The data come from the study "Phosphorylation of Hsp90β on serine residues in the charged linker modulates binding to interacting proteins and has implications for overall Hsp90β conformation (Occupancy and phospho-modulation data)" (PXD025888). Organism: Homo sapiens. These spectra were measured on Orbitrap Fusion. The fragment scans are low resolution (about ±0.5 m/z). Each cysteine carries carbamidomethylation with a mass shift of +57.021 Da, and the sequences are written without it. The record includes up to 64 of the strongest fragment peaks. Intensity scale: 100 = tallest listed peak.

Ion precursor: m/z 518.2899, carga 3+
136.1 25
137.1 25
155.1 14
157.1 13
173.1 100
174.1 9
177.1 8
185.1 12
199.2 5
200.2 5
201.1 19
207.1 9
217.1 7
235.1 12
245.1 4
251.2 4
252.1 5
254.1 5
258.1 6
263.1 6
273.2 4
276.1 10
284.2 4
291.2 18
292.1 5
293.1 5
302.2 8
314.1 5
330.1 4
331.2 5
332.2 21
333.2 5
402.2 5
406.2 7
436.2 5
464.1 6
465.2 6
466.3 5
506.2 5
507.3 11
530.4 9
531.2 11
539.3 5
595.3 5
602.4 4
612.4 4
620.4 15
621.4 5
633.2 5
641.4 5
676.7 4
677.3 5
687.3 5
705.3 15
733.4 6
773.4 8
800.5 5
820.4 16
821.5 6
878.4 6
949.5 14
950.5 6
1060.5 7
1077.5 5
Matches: {"SLAGFQESILTDK(+8)K(+8)": "99%"}
Formula: C56[13C]12H113N13[15N]4O23
Precursor error: -0.0 ppm
Explained intensity: 43%
Backbone bonds with an ion: 9 of 13
Protein: Conserved oligomeric Golgi complex subunit 7 (COG7, P83436)
Observed mass: 1551.848 Da
Order not shown by the fragments: S1-L2, G4-F5, E7-I9
Peak labels: a2 173.1; b2 201.1; y2 291.2; y7 or b8 820.4; y5 620.4; y8 949.5; y1 155.1; y4 507.3; y9-H2O++ 530.4; y9-NH3 1060.5; y3 406.2; y8 isotope 950.5; y11++ 641.4; y5 isotope 621.4; y9++ 539.3; y9 1077.5; y5-H2O 602.4; y2-H2O 273.2